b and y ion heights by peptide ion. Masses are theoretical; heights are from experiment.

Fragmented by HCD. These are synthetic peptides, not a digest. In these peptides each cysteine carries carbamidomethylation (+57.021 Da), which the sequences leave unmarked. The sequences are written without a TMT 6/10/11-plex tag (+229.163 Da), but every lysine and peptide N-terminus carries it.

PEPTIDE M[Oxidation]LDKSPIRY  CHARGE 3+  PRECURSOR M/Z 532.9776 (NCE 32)
(182.0812, 182) y1+
(496.8082, 1000) y6++
(525.3069, 273) b5++
(548.3191, 91) y4+
(554.3217, 182) y7++
(605.3166, 91) b3+
(610.8636, 182) y8++
(630.3753, 182) b7++

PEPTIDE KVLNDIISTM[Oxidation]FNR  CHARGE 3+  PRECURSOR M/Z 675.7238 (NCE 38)
(175.1190, 110) y1+
(289.1619, 10) y2+
(294.2177, 90) b1++
(343.7519, 120) b2++
(400.2939, 100) b3++
(436.2303, 30) y3+
(457.3154, 60) b4++
(514.8289, 1000) b5++
(571.3709, 260) b6++
(587.4281, 30) b1+
(627.9129, 140) b7++
(671.4290, 50) b8++
(686.4965, 20) b2+
(721.9528, 10) b9++
(884.4294, 20) y7+
(997.5135, 20) y8+
(1028.6505, 40) b5+
(1141.7345, 20) b6+

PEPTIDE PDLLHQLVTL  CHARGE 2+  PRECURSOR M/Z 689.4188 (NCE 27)
(233.1496, 40) y2+
(403.2421, 40) b5++
(442.2499, 30) b2+
(445.3021, 10) y4+
(467.2714, 460) b6++
(523.8134, 810) b7++
(555.3340, 10) b3+
(573.3477, 1000) b8++
(623.8715, 250) b9++
(668.4180, 50) b4+
(710.4196, 20) y6+
(805.4769, 80) b5+
(933.5355, 30) b6+
(1046.6196, 10) b7+

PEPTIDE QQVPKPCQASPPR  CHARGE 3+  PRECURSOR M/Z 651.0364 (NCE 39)
(175.1190, 410) y1+
(272.1717, 70) y2+
(358.2288, 500) b1+
(369.2245, 390) y3+
(456.2565, 160) y4+
(456.7214, 50) y8++
(486.2874, 970) b2+
(520.3369, 1000) b5++
(527.2936, 120) y5+
(568.8632, 20) b6++
(585.3558, 660) b3+
(635.3504, 80) y9++
(648.8785, 120) b7++
(655.3522, 100) y6+
(683.8768, 950) y10++
(712.9078, 190) b8++
(733.4110, 150) y11++
(748.4264, 230) b9++
(791.9424, 360) b10++
(797.4402, 110) y12++
(815.3829, 60) y7+
(840.4688, 40) b11++
(888.9952, 90) b12++
(912.4356, 510) y8+
(1039.6664, 20) b5+
(1269.6935, 30) y9+
(1366.7462, 190) y10+

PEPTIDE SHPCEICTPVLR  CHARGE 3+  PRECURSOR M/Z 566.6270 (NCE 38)
(175.1190, 210) y1+
(227.6342, 60) b2++
(242.6657, 20) y4++
(276.1606, 20) b3++
(288.2030, 40) y2+
(317.2022, 370) b1+
(356.1759, 170) b4++
(387.2714, 20) y3+
(420.6972, 280) b5++
(454.2611, 1000) b2+
(477.2393, 70) b6++
(484.3242, 280) y4+
(557.2546, 10) b7++
(585.3719, 140) y5+
(622.8099, 30) y10++
(711.3445, 10) b4+
(745.4025, 360) y6+
(840.3871, 50) b5+
(858.4866, 180) y7+
(953.4712, 20) b6+
(987.5292, 150) y8+
(1147.5598, 70) y9+
(1244.6125, 10) y10+

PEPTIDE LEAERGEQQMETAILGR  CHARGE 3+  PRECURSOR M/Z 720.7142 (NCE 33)
(175.1190, 470) y1+
(232.1404, 100) y2+
(343.2543, 100) b1+
(414.7425, 220) b5++
(472.2969, 70) b2+
(507.7745, 100) b7++
(529.3456, 80) y5+
(543.3340, 80) b3+
(571.8038, 80) b8++
(630.3933, 390) y6+
(635.8331, 260) b9++
(672.3766, 230) b4+
(701.3533, 80) b10++
(744.8830, 200) y13++
(759.4359, 170) y7+
(765.8746, 430) b11++
(816.3984, 300) b12++
(844.9229, 230) y15++
(851.9170, 1000) b13++
(890.4764, 280) y8+
(908.4590, 490) b14++
(909.4442, 390) y16++
(993.5118, 280) b16++
(1146.5936, 70) y10+
(1332.6576, 90) y12+

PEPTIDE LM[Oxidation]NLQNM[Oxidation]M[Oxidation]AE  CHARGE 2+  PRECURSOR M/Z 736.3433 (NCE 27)
(148.0604, 19) y1+
(219.0975, 38) y2+
(343.2543, 38) b1+
(366.1329, 269) y3+
(490.2897, 77) b2+
(513.1683, 154) y4+
(604.3326, 154) b3+
(627.2113, 135) y5+
(717.4167, 481) b4+
(755.2698, 38) y6+
(845.4752, 1000) b5+
(959.5182, 538) b6+
(1106.5536, 385) b7+
(1253.5890, 38) b8+

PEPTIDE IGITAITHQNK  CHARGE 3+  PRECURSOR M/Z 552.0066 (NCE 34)
(309.6923, 50) y3++
(343.2543, 100) b1+
(376.2757, 310) y1+
(378.2217, 960) y4++
(400.2757, 70) b2+
(428.7455, 380) y5++
(485.2876, 50) y6++
(490.3187, 1000) y2+
(513.3598, 140) b3+
(518.8213, 200) b8++
(520.8062, 30) y7++
(571.3300, 40) y8++
(582.8505, 300) b9++
(614.4075, 220) b4+
(618.3773, 980) y3+
(639.8720, 50) b10++
(656.3828, 70) y10++
(685.4446, 600) b5+
(755.4362, 260) y4+
(798.5287, 340) b6+
(856.4838, 130) y5+
(899.5764, 400) b7+
(969.5679, 10) y6+
(1036.6353, 20) b8+

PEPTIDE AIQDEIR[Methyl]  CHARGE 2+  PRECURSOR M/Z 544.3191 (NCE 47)
(189.1346, 1000) y1+
(301.2073, 550) b1+
(302.2187, 330) y2+
(414.2914, 350) b2+
(431.2613, 340) y3+
(542.3500, 150) b3+
(546.2882, 60) y4+
(657.3769, 610) b4+
(674.3468, 50) y5+
(786.4195, 170) b5+
(787.4308, 90) y6+

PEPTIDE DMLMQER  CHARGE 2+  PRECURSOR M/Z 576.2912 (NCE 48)
(175.1190, 850) y1+
(304.1616, 110) y2+
(345.1971, 930) b1+
(404.1962, 40) y6++
(432.2201, 60) y3+
(476.2376, 1000) b2+
(563.2606, 80) y4+
(589.3217, 720) b3+
(676.3447, 50) y5+
(720.3622, 140) b4+
(807.3851, 240) y6+
(848.4208, 30) b5+